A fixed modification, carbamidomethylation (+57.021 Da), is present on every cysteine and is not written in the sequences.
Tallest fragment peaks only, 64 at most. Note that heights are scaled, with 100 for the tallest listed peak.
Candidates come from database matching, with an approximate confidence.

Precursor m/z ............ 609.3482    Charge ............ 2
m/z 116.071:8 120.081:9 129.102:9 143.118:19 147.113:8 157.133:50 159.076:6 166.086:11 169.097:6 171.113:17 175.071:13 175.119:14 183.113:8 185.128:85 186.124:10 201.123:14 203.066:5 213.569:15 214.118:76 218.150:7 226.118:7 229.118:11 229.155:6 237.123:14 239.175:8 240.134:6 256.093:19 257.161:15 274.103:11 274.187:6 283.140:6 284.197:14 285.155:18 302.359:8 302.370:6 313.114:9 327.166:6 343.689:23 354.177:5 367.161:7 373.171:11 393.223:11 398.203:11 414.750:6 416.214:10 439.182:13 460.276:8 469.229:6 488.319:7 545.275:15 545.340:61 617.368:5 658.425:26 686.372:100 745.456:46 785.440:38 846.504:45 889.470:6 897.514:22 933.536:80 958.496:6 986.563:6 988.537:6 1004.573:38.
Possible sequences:
1. GGVASTSIGTIVR (99%)
Theoretical neutral mass: 1216.6776 Da | Precursor error: +3.5 ppm | Explained intensity: 39% | Cleavages seen: 9 of 12 | Precursor neutral mass: 1216.682 Da | Cleavage: one end was not made by the enzyme | Order not fixed by the main ion series: G1-V3, T10-I11
Assigned peaks:
m/z 116.071:8 [?] 120.081:9 [?] 129.102:9 [?] 143.118:19 [?] 147.113:8 [?] 157.133:50 [?] 159.076:6 [?] 166.086:11 [?] 169.097:6 [?] 171.113:17 [?] 175.071:13 [?] 175.119:14 [y1] 183.113:8 [?] 185.128:85 [?] 186.124:10 [a3] 201.123:14 [?] 203.066:5 [?] 213.569:15 [?] 214.118:76 [b3] 218.150:7 [?] 226.118:7 [?] 229.118:11 [?] 229.155:6 [?] 237.123:14 [?] 239.175:8 [?] 240.134:6 [?] 256.093:19 [?] 257.161:15 [y2-NH3] 274.103:11 [?] 274.187:6 [y2] 283.140:6 [?] 284.197:14 [?] 285.155:18 [b4] 302.359:8 [?] 302.370:6 [?] 313.114:9 [?] 327.166:6 [?] 343.689:23 [?] 354.177:5 [b5-H2O] 367.161:7 [?] 373.171:11 [?] 393.223:11 [?] 398.203:11 [?] 414.750:6 [y8-H2O(2+)] 416.214:10 [?] 439.182:13 [?] 460.276:8 [?] 469.229:6 [?] 488.319:7 [y4] 545.275:15 [?] 545.340:61 [y5] 617.368:5 [?] 658.425:26 [y6] 686.372:100 [?] 745.456:46 [y7] 785.440:38 [?] 846.504:45 [y8] 889.470:6 [?] 897.514:22 [?] 933.536:80 [y9] 958.496:6 [?] 986.563:6 [y10-H2O] 988.537:6 [?] 1004.573:38 [y10].

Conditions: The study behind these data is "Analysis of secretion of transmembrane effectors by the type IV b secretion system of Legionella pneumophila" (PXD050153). Taxon: Legionella pneumophila. The proteins were cleaved with trypsin. Note that the data were acquired on Q Exactive with HCD fragmentation.